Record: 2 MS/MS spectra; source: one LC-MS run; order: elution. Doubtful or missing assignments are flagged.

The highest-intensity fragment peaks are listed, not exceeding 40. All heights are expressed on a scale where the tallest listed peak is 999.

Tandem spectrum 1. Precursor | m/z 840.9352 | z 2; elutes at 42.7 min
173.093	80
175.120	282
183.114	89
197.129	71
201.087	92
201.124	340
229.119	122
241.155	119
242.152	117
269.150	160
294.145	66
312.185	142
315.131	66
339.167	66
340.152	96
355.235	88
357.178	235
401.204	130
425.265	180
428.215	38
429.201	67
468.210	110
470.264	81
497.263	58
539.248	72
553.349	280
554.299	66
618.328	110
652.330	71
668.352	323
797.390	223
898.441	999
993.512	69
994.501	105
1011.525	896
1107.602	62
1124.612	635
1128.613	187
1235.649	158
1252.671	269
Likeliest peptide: AEN(deam)LQLLTENELHR
Estimated confidence: moderate, 65%
Other possibilities: AENLQLLTENELHR via the M+1 peak [very low, 30%]
Either deamidation, or the instrument picked a heavier isotope.
Measured neutral mass: 1679.856 Da
Ion assignments (top candidate): 173.093 = a2 | 175.120 = y1 | 201.087 = b2 | 201.124 = int N(deam)L-CO | 229.119 = int N(deam)L | 242.152 = int LQ | 355.235 = int LQL | 357.178 = int N(deam)LQ | 401.204 = a4 | 425.265 = y3 | 429.201 = b4 | 470.264 = int N(deam)LQL | 497.263 = y8-H2O++ | 539.248 = b5-H2O | 618.328 = y10-NH3++ | 652.330 = b6-H2O | 668.352 = y5 | 797.390 = y6 | 898.441 = y7 | 993.512 = y8-H2O | 994.501 = y8-NH3 | 1011.525 = y8 | 1124.612 = y9 | 1235.649 = y10-NH3 | 1252.671 = y10

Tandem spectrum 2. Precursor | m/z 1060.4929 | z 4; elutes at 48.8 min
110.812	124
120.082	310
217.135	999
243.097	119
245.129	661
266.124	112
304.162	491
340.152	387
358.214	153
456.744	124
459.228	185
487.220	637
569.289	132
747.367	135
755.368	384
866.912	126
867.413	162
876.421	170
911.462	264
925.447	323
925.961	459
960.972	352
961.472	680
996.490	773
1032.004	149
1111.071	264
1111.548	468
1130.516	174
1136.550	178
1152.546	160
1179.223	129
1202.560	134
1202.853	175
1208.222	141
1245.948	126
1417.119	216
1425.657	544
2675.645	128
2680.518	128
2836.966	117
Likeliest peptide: AEPFLSEYQHQPQTSNC(cam)TGAAAVQ(deam)EELNPERPPGAEER
Estimated confidence: low, 55%
Other possibilities: AEPFLSEYQHQPQTSNC(cam)TGAAAVQEELN(deam)PERPPGAEER [very low, 10%]; AEPFLSEYQHQPQTSNC(cam)TGAAAVQEELNPERPPGAEER via the M+1 peak [very low, 5%]; AEPFLSEYQHQPQTSN(deam)C(cam)TGAAAVQEELNPERPPGAEER [very low, 5%]; something unlisted [very low, 25%]
Measured neutral mass: 4237.942 Da
Ion assignments (top candidate): 120.082 = imm. F | 304.162 = y2 | 358.214 = int PFL | 487.220 = y4-NH3 | 569.289 = y10++ | 747.367 = y13++ | 755.368 = y7 | 867.413 = y15-H2O++ | 876.421 = y15++ | 911.462 = y8 | 925.961 = y16++ | 961.472 = y17++ | 1111.548 = y21++ | 1202.560 = b10

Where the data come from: The sample originates from Homo sapiens. Protease: trypsin. Fragmentation by HCD.